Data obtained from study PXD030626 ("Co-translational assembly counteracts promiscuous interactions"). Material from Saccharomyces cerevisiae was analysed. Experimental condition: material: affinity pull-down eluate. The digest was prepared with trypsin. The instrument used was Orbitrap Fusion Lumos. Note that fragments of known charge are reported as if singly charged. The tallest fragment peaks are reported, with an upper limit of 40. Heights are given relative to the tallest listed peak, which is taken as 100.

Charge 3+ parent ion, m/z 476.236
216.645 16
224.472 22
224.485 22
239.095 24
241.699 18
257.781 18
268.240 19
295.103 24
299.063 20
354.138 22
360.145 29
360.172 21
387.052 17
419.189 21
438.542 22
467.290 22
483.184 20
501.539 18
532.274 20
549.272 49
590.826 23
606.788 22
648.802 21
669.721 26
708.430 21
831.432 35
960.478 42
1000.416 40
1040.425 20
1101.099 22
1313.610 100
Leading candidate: ITDHEGNKIEDR (prob. 0.99)
Modifications: none | Molecular formula: C58H95N19O23 | Explained intensity: 43% | Bonds covered: 7 of 11 | Precursor neutral mass: 1425.686 Da
Fragment annotation:
y3	419.19
y4	532.27
y7	831.43
y8	960.48
y9(2+)	549.27
y10(2+)	606.79
y11	1313.61
y11(3+)	438.54
y11-NH3(2+)	648.80
internal TDHE	483.18